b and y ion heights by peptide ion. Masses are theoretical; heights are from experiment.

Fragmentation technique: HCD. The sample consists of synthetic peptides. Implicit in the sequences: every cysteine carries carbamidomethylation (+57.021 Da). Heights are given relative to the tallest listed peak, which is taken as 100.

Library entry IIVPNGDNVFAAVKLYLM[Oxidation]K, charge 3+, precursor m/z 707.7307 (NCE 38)
147.113/19 [y1];227.175/100 [b2];294.148/13 [y2];407.232/7 [y3];
570.296/13 [y4];683.380/12 [y5];811.475/7 [y6];898.474/6 [y16 2+];
910.543/7 [y7];981.580/9 [y8];1052.617/9 [y9];1199.686/16 [y10]

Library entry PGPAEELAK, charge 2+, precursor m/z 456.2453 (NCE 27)
147.113/32 [y1];155.081/42 [b2];218.150/8 [y2];252.134/4 [b3];
323.171/4 [b4];379.208/100 [y7 2+];407.719/9 [y8 2+];452.214/8 [b5];
460.277/8 [y4];581.257/10 [b6];589.319/10 [y5];660.356/8 [y6];
694.341/6 [b7];757.409/60 [y7];765.378/13 [b8];814.430/86 [y8]

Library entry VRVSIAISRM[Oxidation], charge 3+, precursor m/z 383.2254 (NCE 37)
166.053/7 [y1];221.642/2 [b4 2+];256.177/24 [b2];261.639/2 [y4 2+];
322.154/5 [y2];355.245/9 [b3];409.186/85 [y3];442.277/100 [b4];
522.270/40 [y4];555.361/53 [b5];593.308/20 [y5];626.398/39 [b6]

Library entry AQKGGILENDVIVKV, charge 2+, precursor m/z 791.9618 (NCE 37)
200.103/38 [b2];246.181/100 [y2];328.198/7 [b3];345.250/23 [y3];
385.219/11 [b4];442.241/22 [b5];456.251/2 [b9 2+];458.334/9 [y4];
513.764/13 [b10 2+];555.325/20 [b6];557.402/6 [y5];668.409/12 [b7];
672.429/2 [y6];692.414/17 [y13 2+];786.472/5 [y7];797.452/9 [b8];
911.495/7 [b9];915.515/3 [y8];1026.521/29 [b10];1028.599/9 [y9];
1125.590/15 [b11];1198.704/3 [y11];1238.674/7 [b12];1255.726/11 [y12];
1383.821/5 [y13]

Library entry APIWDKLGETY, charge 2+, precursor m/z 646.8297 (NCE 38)
169.097/100 [b2];182.081/39 [y1];282.181/16 [b3];283.129/30 [y2];
468.261/6 [b4];582.277/5 [y5];583.287/9 [b5];611.311/3 [y10 2+];
710.372/22 [y6];711.382/9 [b6];824.466/3 [b7];825.399/25 [y7];
881.488/2 [b8];1010.531/2 [b9];1011.478/37 [y8];1124.562/9 [y9];
1221.615/1 [y10]

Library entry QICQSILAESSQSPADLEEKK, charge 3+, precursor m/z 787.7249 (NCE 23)
147.113/2 [y1];242.150/25 [b2];275.208/6 [y2];402.181/12 [b3];
404.250/3 [y3];465.251/13 [y8 2+];508.767/13 [y9 2+];533.293/4 [y4];
572.796/3 [y10 2+];616.312/9 [y11 2+];646.377/7 [y5];659.828/20 [y12 2+];
724.349/22 [y13 2+];730.355/8 [b6];759.868/45 [y14 2+];761.404/6 [y6];
816.410/100 [y15 2+];843.439/5 [b7];872.952/35 [y16 2+];914.476/2 [b8];
916.468/78 [y17 2+];929.494/26 [y8];980.497/50 [y18 2+];1016.526/14 [y9];
1043.519/5 [b9];1060.512/96 [y19 2+];1117.054/5 [y20 2+];1144.584/4 [y10];
1231.616/4 [y11];1318.649/5 [y12]

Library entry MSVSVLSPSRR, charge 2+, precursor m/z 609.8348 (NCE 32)
175.119/100 [y1];219.080/44 [b2];301.672/9 [y5 2+];318.148/14 [b3];
358.214/16 [y6 2+];405.180/25 [b4];407.748/16 [y7 2+];451.264/39 [y8 2+];
500.799/33 [y9 2+];504.249/8 [b5];515.305/32 [y4];544.315/41 [y10 2+];
602.337/46 [y5];715.421/51 [y6];814.489/12 [y7];888.450/4 [b9];
901.521/31 [y8];1044.551/25 [b10];1087.622/4 [y10]